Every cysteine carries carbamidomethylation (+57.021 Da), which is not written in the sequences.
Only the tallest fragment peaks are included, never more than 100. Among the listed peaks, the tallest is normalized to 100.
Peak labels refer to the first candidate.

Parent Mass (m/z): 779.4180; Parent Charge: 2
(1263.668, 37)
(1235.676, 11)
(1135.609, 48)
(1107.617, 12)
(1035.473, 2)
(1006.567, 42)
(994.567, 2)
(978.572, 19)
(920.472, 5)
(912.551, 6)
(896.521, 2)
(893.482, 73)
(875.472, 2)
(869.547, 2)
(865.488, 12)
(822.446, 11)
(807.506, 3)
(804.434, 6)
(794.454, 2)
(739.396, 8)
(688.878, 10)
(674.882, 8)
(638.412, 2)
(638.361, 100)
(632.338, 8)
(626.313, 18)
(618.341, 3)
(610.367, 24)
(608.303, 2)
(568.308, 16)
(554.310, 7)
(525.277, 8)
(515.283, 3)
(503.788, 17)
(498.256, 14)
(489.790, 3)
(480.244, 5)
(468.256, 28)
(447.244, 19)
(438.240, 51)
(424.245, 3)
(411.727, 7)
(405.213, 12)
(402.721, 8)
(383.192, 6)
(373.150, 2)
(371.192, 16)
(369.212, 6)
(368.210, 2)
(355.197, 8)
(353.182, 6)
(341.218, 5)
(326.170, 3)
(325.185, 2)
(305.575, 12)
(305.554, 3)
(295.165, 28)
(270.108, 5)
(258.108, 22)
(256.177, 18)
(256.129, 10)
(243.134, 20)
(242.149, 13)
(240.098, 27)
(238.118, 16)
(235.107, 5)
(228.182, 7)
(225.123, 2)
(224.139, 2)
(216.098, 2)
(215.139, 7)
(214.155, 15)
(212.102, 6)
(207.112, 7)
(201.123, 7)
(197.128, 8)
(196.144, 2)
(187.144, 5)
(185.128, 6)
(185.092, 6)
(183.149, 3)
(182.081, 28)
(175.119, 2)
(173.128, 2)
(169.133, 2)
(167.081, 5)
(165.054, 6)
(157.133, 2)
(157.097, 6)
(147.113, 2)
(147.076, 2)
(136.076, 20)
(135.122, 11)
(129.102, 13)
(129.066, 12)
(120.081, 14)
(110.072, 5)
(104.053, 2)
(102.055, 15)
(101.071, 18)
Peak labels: 182.081 y1 +Y, 295.165 y2 +L, 920.472 y8, 256.177 b2 +RV, 468.256 b4 +PD, 525.277 b5 +G, 638.361 b6 +L, 368.210 b7^2 +P, 822.446 b8 +S, 411.727 b8^2, 893.482 b9 +A, 447.244 b9^2, 1006.567 b10 +L, 503.788 b10^2, 1135.609 b11 +E, 568.308 b11^2, 1263.668 b12 +Q, 632.338 b12^2, 688.878 b13^2 +L, 405.213 y3-H2O, 804.434 b8-H2O, 402.721 b8-H2O^2, 875.472 b9-H2O, 438.240 b9-H2O^2, 228.182 a2, 610.367 a6, 794.454 a8, 865.488 a9, 978.572 a10, 1107.617 a11, 1235.676 a12, 157.097 int. PS-CO, 157.133 int. AL-CO, 167.081 int. PS-H2O, 169.133 int. VP-CO, 185.092 int. PS, 185.128 int. AL, 197.128 int. VP, 214.155 int. QL-CO, 215.139 int. LE-CO, 225.123 int. LE-H2O, 238.118 int. PSA-H2O, 240.098 int. EQ-H2O, 242.149 int. QL, 243.134 int. LE, 256.129 int. PSA, 258.108 int. EQ, 270.108 int. PDG, 353.182 int. LEQ-H2O, 355.197 int. GLPS, 369.212 int. LPSA, 371.192 int. LEQ, 383.192 int. PDGL, 480.244 int. PDGLP, 498.256 int. PSALE, 626.313 int. PSALEQ, 101.071 imm. Q, 102.055 imm. E, 136.076 imm. Y
Proposed sequence: RVPDGLPSALEQLY, probability 0.99
Chemical formula: C70H112N18O22 | Monoisotopic mass: 1556.8199 Da | Matched intensity: 83% | Bonds covered: 11 of 13 | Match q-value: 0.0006 | Source protein: Fibromodulin (Fmod, P50608) | Taxon: Mus musculus | Neutral mass: 1556.821 Da | Peptide ends: one end was not made by the enzyme | Order not fixed by the main ion series: R1-V2, P3-D4

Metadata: Derived from Mus musculus. Conditions of this sample: treatment: pulsed SILAC heavy lysine diet. The protein sample was treated with trypsin for digestion. The fragments were produced by HCD.